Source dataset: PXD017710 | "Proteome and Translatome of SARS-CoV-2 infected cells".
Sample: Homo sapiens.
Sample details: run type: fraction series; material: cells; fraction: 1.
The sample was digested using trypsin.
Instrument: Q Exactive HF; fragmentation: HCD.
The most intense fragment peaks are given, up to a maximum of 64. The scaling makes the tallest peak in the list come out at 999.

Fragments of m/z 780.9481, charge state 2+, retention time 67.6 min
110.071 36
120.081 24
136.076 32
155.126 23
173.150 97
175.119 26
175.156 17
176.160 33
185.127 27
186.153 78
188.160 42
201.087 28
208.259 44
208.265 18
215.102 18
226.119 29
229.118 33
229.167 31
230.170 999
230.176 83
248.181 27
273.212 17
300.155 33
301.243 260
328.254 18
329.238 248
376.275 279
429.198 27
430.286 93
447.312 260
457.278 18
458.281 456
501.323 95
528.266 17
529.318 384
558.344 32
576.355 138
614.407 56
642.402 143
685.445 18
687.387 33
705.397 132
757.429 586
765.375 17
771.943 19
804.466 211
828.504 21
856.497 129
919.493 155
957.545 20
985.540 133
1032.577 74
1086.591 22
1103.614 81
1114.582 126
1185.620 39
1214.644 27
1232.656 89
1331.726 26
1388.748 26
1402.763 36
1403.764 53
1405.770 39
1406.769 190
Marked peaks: 376.275 (y1 +K(+229.16)); 447.312 (y2 +A); 576.355 (y3 +E); 705.397 (y4 +E); 804.466 (y5 +V); 919.493 (y6 +D); 1032.577 (y7 +I); 1103.614 (y8 +A); 1232.656 (y9 +E); 329.238 (b1 +(+229.16)-V); 458.281 (b2 +E); 529.318 (b3 +A); 642.402 (b4 +I); 757.429 (b5 +D); 856.497 (b6 +V); 985.540 (b7 +E); 1114.582 (b8 +E); 1185.620 (b9 +A); 558.344 (y3-H2O); 687.387 (y4-H2O); 1086.591 (y8-NH3); 1214.644 (y9-H2O); 301.243 (a1); 430.286 (a2); 501.323 (a3); 614.407 (a4); 828.504 (a6); 957.545 (a7); 771.943 (precursor-H2O^2+); 185.127 (AI internal); 201.087 (EA internal); 215.102 (DV internal); 229.118 (ID internal); 300.155 (AID internal); 429.198 (EAID internal); 230.170 (tag ion)
Possible sequences:
  (+229.16)-VEAIDVEEAK(+229.16), probability 0.99
Modifications: a TMT 6/10/11-plex tag on the N-terminus and a TMT 6/10/11-plex tag on K10
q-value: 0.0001
From protein: DNA replication licensing factor MCM4 (MCM4, P33991)
Organism: Homo sapiens
Observed mass: 1559.882 Da
Order taken from the database: none